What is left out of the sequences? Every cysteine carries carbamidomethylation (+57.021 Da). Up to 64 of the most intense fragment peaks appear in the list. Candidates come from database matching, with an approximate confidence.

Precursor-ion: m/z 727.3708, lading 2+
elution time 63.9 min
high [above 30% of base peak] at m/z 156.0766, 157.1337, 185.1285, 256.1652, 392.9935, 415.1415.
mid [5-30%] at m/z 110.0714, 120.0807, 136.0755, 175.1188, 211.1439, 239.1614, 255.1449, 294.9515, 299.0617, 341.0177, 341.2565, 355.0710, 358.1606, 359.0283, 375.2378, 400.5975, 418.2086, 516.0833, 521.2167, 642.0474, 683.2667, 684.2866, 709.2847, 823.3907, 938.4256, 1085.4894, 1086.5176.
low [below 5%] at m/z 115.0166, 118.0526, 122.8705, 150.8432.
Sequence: IAALFDLEYYVH (very high)
Modifications: none; Formula: C71H100N14O19; Theoretical neutral mass: 1452.7289 Da; Error: -1.3 ppm; Intensity explained: 53%; Bonds covered: 8 of 11
Identified fragments: immonium H at 110.0714, immonium F at 120.0807, immonium Y at 136.0755, y1 at 156.0766, a2 at 157.1337, b2 at 185.1285, y2 at 255.1449, b3 at 256.1652, int(DLE) at 358.1606, y3 at 418.2086, y6 at 823.3907, y7 at 938.4256, y8 at 1085.4894

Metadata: Species of origin: Homo sapiens. How were the ions fragmented? By HCD.